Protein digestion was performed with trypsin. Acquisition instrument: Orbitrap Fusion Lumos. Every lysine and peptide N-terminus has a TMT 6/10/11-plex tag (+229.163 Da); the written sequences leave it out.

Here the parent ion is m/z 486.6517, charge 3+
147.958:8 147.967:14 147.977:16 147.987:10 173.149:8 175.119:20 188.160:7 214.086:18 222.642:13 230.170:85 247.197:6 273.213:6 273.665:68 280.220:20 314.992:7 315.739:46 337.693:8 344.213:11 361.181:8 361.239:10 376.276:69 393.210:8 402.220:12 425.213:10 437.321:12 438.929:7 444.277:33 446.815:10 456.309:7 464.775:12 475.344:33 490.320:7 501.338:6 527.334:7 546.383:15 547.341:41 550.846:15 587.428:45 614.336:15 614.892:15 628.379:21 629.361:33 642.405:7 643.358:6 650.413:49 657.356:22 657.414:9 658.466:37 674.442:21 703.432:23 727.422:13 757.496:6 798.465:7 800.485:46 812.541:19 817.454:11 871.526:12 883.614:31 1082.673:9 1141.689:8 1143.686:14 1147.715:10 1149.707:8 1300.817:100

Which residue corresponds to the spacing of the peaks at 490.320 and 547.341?
The interval measures 57.021 and matches glycine (G), residue mass 57.021.

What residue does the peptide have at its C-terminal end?
Lysine, written K.

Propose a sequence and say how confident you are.
KAPGVGNK (confidence 0.99)

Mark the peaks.
cleaved tag 230.170, y1 376.276, y6 800.485, b1 587.428, y3 547.341, b2 658.466, y5 703.432, b4 812.541, y7 871.526, int PGVGN 425.213, b7 1082.673, b5^2+ 456.309, y2 490.320

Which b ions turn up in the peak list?
b1, b2, b4, b5 and b7.

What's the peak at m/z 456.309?
Peak m/z 456.309 -> b5^2+: the first 5 residues (KAPGV), charge 2+.

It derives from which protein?
CXADR Ig-like cell adhesion molecule (CXADR, A0A8C0U0A8), residues 140 to 147; number of other genes with the same peptide: 1.

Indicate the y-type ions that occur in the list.
y1, y2, y3, y5, y6 and y7.